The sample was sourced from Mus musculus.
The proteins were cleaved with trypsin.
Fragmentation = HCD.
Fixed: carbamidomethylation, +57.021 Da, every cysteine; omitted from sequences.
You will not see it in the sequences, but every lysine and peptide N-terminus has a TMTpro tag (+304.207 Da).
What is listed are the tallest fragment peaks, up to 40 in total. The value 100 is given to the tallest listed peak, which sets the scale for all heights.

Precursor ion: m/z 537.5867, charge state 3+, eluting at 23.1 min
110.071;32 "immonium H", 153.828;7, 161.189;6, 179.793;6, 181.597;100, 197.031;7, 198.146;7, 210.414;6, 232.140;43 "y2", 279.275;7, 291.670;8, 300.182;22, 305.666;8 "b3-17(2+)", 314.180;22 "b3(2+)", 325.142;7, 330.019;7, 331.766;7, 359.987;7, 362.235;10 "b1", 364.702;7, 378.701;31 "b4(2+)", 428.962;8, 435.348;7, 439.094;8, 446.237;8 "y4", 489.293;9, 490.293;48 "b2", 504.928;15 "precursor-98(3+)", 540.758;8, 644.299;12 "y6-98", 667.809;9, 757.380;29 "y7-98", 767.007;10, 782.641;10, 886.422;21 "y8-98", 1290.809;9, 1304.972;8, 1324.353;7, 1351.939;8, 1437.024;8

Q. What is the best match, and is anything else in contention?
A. {"GQHELS[Phospho]EVDGR": "99%"}

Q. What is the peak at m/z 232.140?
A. Ion: y2. m/z: 232.140. Corresponds to the last 2 residues (GR), charge 1+.

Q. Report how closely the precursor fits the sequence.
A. A theoretical m/z of 537.5880 puts the error at -2.4 ppm.